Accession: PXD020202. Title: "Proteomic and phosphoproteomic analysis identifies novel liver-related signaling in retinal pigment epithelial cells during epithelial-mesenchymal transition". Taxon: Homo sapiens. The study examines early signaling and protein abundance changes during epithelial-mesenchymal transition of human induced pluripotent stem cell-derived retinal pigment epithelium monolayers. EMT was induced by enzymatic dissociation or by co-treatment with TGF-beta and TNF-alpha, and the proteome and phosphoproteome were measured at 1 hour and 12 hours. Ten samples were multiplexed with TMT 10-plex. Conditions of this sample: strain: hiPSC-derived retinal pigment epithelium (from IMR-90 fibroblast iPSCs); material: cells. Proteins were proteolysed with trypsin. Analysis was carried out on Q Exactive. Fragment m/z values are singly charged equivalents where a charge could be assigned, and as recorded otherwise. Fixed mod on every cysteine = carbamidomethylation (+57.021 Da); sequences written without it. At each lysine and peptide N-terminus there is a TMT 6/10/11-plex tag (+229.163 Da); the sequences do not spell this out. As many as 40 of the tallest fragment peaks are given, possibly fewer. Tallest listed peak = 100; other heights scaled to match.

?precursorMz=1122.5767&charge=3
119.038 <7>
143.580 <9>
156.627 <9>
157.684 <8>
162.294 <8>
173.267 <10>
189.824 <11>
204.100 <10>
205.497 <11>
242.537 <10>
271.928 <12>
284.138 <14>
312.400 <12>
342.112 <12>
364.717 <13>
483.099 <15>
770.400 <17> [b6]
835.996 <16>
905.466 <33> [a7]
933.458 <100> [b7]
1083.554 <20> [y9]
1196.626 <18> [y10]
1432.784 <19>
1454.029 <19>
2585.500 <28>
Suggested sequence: ASHSASYPWEGLNALDAAVLAYNNLSVFR - tentative
Precursor neutral mass: 3364.708 Da